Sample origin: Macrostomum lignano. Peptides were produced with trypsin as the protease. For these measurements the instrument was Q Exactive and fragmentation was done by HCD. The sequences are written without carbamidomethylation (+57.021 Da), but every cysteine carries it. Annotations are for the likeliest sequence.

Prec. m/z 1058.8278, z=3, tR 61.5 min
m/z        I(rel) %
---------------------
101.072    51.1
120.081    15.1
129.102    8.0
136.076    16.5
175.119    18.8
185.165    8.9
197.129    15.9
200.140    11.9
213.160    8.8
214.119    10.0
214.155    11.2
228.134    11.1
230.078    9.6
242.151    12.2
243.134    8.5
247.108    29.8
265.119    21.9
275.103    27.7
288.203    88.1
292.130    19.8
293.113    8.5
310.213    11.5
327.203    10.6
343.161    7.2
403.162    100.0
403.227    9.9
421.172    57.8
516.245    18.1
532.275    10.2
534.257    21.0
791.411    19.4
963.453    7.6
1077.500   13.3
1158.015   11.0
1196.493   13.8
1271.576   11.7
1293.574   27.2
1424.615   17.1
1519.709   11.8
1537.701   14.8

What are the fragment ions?
175.12 is y1+ +R; 288.20 is y2+ +I; 403.23 is y3+ +D; 532.28 is y4+ +E; 791.41 is y6+ +MK; 963.45 is y8+ +GD; 1077.50 is y9+ +N; 1293.57 is y11+ +SE; 1424.62 is y12+ +M; 1537.70 is y13+ +L; 1158.02 is y20++; 1271.58 is y22++ +NI; 293.11 is b2+ +EY; 421.17 is b3+ +Q; 534.26 is b4+ +L; 275.10 is b2-H2O+; 403.16 is b3-H2O+; 516.25 is b4-H2O+; 265.12 is a2+; 185.17 is internal LV-CO; 200.14 is internal NI-CO; 213.16 is internal LV; 214.12 is internal VN; 214.16 is internal QL-CO; 228.13 is internal NI; 242.15 is internal QL; 243.13 is internal LE; 292.13 is internal YQ; 327.20 is internal LVN; 101.07 is immonium Q; 120.08 is immonium F; 136.08 is immonium Y

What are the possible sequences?
1) EYQLVNISDEGFLELMSENGDMKEDIR, 0.99

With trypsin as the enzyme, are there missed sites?
1 found, after K23.

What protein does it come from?
Eukaryotic translation initiation factor 5A (A0A1I8HX51), residues 92 to 118.